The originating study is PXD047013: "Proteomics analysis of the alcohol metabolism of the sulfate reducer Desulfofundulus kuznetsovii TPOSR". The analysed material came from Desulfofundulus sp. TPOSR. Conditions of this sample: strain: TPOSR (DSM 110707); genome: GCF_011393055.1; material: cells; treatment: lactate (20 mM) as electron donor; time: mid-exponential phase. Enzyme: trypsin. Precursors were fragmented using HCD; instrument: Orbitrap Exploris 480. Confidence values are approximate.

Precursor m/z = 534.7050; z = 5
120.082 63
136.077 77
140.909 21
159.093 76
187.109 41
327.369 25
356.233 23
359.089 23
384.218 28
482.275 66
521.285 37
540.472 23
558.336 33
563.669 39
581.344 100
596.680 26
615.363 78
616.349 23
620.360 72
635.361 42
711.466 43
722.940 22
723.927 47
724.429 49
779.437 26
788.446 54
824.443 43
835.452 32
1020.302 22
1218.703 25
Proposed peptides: {"VRPEVWDVLEEVIKEHPVLLNR": "high, 90%"}
Modifications: none
Formula: C122H197N33O34
Matched intensity: 50%
Backbone bonds with an ion: 8 of 21
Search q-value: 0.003
From protein: DNA-directed RNA polymerase subunit beta' (rpoC, A0A1M6LZ86)
Explained peaks:
581.34  b5
159.09  imm(W)
482.28  b4
120.08  b2-NH3(2+)
788.45  y13(2+)
724.43  y12(2+) 13C
723.93  y12(2+)
711.47  y6
563.67  y14(3+)
384.22  b6(2+)
596.68  y15(3+)
779.44  y13-H2O(2+)
356.23  y6(2+)
Probable second peptide in the scan: HGGIVGVFGYGGGVIGR/3 at m/z 534.63, with b6 521.29, y6 558.34, y7 615.36, b9 824.44, y9 835.45